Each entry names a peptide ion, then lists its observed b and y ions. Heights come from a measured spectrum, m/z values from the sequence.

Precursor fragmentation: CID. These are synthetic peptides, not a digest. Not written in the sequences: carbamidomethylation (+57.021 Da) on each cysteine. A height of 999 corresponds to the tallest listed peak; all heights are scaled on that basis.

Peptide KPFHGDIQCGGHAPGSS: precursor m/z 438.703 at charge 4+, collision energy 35
<pre>
187.115/18 "b3(2+)"
189.773/12 "b5(3+)"
193.082/53 "y2"
226.155/71 "b2"
228.115/17 "b6(3+)"
250.103/38 "y3"
278.130/40 "y6(2+)"
284.156/74 "b5(2+)"
306.640/25 "y7(2+)"
308.496/77 "b8(3+)"
341.669/149 "b6(2+)"
347.156/55 "y4"
361.840/122 "b9(3+)"
373.223/44 "b3"
398.211/269 "b7(2+)"
399.854/38 "b11(3+)"
415.167/193 "y9(2+)"
445.540/215 "b12(3+)"
462.240/506 "b8(2+)"
469.219/405 "b13(3+)"
479.196/106 "y10(2+)"
510.282/300 "b4"
535.738/999 "y11(2+)"
542.256/318 "b9(2+)"
555.252/306 "y6"
567.304/153 "b5"
593.251/31 "y12(2+)"
599.277/49 "b11(2+)"
612.274/323 "y7"
667.807/81 "b12(2+)"
669.295/53 "y8"
682.331/56 "b6"
690.292/18 "y14(2+)"
703.325/231 "b13(2+)"
763.826/3 "y15(2+)"
780.362/59 "b15(2+)"
795.415/77 "b7"
812.352/83 "y16(2+)"
829.326/6 "y9"
923.473/11 "b8"
957.384/3 "y10"
1070.468/2 "y11"
</pre>

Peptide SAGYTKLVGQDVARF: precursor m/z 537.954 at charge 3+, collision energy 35
<pre>
159.076/131 "b2"
166.086/38 "y1"
197.116/4 "y3(2+)"
216.098/77 "b3"
246.650/13 "y4(2+)"
304.164/18 "y5(2+)"
304.656/18 "b6(2+)"
322.187/65 "y2"
361.198/39 "b7(2+)"
368.193/81 "y6(2+)"
379.161/197 "b4"
393.224/415 "y3"
410.732/92 "b8(2+)"
439.243/22 "b9(2+)"
446.238/70 "y8(2+)"
480.209/260 "b5"
492.293/273 "y4"
503.272/259 "b10(2+)"
566.827/145 "y10(2+)"
607.320/491 "y5"
608.304/235 "b6"
610.320/86 "b12(2+)"
617.351/999 "y11(2+)"
698.883/383 "y12(2+)"
721.388/156 "b7"
723.889/270 "b14(2+)"
735.378/74 "y6"
762.912/144 "y14(2+)"
792.400/302 "y7"
820.456/290 "b8"
877.478/78 "b9"
891.468/21 "y8"
1004.552/15 "y9"
1005.536/27 "b10"
1120.563/20 "b11"
1132.647/3 "y10"
</pre>

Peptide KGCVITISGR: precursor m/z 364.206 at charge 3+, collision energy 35
<pre>
160.090/17 "y3(2+)"
175.119/38 "y1"
186.124/7 "b2"
216.632/170 "y4(2+)"
223.115/15 "b4(2+)"
232.140/167 "y2"
267.156/426 "y5(2+)"
279.657/538 "b5(2+)"
319.172/638 "y3"
323.698/27 "y6(2+)"
330.181/500 "b6(2+)"
346.154/196 "b3"
373.232/19 "y7(2+)"
386.723/309 "b7(2+)"
430.239/277 "b8(2+)"
432.257/403 "y4"
445.223/347 "b4"
453.247/39 "y8(2+)"
481.758/29 "y9(2+)"
533.304/999 "y5"
558.307/380 "b5"
646.388/5 "y6"
659.354/191 "b6"
772.439/26 "b7"
</pre>